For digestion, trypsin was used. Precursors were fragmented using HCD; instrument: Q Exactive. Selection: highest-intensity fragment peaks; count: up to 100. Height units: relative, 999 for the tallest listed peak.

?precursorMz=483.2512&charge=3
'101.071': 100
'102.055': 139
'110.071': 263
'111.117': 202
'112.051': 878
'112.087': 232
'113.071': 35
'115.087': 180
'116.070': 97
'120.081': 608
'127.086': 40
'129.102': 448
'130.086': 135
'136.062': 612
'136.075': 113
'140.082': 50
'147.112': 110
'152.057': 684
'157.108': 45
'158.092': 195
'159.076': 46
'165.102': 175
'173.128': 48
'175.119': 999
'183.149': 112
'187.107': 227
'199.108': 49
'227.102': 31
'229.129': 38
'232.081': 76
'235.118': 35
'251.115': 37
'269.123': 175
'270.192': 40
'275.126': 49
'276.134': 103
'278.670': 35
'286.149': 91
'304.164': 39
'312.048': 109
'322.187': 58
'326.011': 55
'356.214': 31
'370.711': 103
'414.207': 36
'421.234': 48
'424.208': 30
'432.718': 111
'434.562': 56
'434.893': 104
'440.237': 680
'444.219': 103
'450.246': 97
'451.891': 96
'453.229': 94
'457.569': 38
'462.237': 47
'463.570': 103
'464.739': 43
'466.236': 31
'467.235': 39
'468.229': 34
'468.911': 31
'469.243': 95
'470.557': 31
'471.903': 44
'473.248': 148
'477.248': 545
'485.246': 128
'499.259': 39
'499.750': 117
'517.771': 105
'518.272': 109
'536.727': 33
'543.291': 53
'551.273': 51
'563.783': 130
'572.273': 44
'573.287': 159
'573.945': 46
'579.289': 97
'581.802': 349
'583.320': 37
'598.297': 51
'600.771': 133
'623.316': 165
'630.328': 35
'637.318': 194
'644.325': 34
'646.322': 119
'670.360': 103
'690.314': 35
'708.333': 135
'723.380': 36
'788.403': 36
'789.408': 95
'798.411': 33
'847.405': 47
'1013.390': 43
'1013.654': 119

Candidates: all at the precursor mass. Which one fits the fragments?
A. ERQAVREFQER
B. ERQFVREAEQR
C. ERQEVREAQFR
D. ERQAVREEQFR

Answer: D (ERQAVREEQFR).

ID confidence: firm, 99%
Fragment annotation: 101.071 is immonium Q; 102.055 is a1; 112.087 is immonium R-17; 120.081 is immonium F; 157.108 is y1-18; 158.092 is y1-17; 175.119 is y1; 269.123 is b2-17; 286.149 is b2; 322.187 is y2; 370.711 is b6^2; 414.207 is b3; 424.208 is y6-17^2; 432.718 is y6^2; 440.237 is y10^3; 450.246 is y3; 467.235 is b4-18; 473.248 is y7-18^2; 477.248 is prec-18^3; 485.246 is b4; 499.750 is b8^2; 517.771 is y8^2; 518.272 is y8^2 isotope; 563.783 is b9^2; 573.287 is y9-17^2; 579.289 is y4; 581.802 is y9^2; 637.318 is b10^2; 690.314 is y5-18; 708.333 is y5; 723.380 is b6-17; 847.405 is y6-17